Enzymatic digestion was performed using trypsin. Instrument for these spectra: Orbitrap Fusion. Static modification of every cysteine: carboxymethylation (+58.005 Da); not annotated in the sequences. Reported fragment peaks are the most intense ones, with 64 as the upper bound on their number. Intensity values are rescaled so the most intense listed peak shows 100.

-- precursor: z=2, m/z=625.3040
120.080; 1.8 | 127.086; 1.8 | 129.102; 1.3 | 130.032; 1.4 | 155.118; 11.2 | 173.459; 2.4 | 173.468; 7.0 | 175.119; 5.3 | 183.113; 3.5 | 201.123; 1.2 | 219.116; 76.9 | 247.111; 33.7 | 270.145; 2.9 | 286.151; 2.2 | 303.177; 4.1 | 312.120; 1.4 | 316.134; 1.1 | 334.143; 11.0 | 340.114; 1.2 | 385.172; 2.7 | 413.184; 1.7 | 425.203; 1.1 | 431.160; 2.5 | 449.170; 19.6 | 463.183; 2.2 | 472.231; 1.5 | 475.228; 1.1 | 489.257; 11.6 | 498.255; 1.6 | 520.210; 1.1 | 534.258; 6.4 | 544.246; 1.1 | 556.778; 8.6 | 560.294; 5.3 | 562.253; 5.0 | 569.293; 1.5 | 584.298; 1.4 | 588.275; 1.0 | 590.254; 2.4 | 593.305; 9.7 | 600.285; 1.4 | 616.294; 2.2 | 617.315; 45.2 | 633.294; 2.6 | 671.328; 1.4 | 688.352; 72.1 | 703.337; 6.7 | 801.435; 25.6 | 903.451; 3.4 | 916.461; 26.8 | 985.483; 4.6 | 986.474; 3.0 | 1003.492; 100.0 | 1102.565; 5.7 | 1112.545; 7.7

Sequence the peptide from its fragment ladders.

Charge 2+ and m/z 625.3040 put the neutral mass of the precursor at 1248.593 Da.

y ladder as read from the C-terminus, with water plus a proton (19.018) as the base:
y1 175.119: +156.101 = R
y2 303.177: +128.058 = Q
y3 489.257: +186.080 = W
y4 560.294: +71.037 = A
y5 617.315: +57.021 = G
y6 688.352: +71.037 = A
y7 801.435: +113.083 = L/I
y8 916.461: +115.026 = D
y9 1003.492: +87.031 = S
y10 1102.565: +99.073 = V
From the end of the y ladder to the whole peptide (MH+): 147.04 = M(+15.99)

b series, read from the N-terminus, beginning at a proton (1.007):
b2 247.111: +246.104 = a gap that may be M(+15.99) + V (this step gives no order)
b3 334.143: +87.032 = S
b4 449.170: +115.027 = D
b5 562.253: +113.083 = L/I
b6 633.294: +71.041 = A

Peptide matched to the spectrum: M(ox)VSDIAGAWQR, computed mass 1248.592 Da. Telling L from I takes more than these masses.

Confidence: very strong, 99%
Peak identities: 175.119 y1, 183.113 b2-CH4SO, 219.116 a2, 247.111 b2, 270.145 b3-CH4SO, 286.151 y2-NH3, 303.177 y2, 316.134 b3-H2O, 334.143 b3, 385.172 b4-CH4SO, 431.160 b4-H2O, 449.170 b4, 472.231 y3-NH3, 489.257 y3, 498.255 b5-CH4SO, 534.258 a5, 544.246 b5-H2O, 560.294 y4, 562.253 b5, 569.293 b6-CH4SO, 593.305 prec-CH4SO++, 600.285 y5-NH3, 616.294 prec-H2O++, 617.315 y5, 633.294 b6, 671.328 y6-NH3, 688.352 y6, 801.435 y7, 916.461 y8, 985.483 y9-H2O, 986.474 y9-NH3, 1003.492 y9, 1102.565 y10